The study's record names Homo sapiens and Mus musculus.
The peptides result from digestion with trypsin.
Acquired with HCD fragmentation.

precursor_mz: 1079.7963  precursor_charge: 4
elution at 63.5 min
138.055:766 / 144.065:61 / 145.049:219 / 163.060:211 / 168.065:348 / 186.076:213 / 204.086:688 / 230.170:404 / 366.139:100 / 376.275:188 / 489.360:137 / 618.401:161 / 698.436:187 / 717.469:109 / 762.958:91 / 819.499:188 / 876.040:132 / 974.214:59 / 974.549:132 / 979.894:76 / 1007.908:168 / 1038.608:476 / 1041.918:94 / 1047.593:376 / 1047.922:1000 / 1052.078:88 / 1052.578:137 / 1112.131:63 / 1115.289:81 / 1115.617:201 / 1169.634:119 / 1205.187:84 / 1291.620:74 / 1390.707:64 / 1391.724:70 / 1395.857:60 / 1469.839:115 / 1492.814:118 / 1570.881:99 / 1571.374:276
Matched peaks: y1 +K[+229.1629] = 376.275; y2 +L = 489.360; y3 +E = 618.401; y4 +V = 717.469; y7 +PSH = 1038.608; y8 +K[+229.1629] = 1395.857; y8^2+ = 698.436; y9^2+ +E = 762.958; y10^2+ +L = 819.499; y11^2+ +I = 876.040; HexNAc fragment = 138.055; HexNAc fragment = 144.065; HexNAc-2H2O = 168.065; HexNAc-H2O = 186.076; HexNAc = 204.086; HexHexNAc = 366.139; Y0^3+ = 979.894; Y1^3+ = 1047.593; Y2^3+ = 1115.289; Y1^2+ = 1570.881; tag ion = 230.170; Y1^3+ iso1 = 1047.922; Y2^3+ iso1 = 1115.617; Y1^2+ iso1 = 1571.374
Assignment: [+229.1629]-SN[+1378.4757]VSVEENVILEK[+229.1629]PSHVELK[+229.1629], probability 90%
Calculated monoisotopic mass: 4315.1548 Da
Error: +0.3 ppm
Explained intensity: 78%
Cleavages seen: 9 of 19
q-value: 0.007
Organism: Mus musculus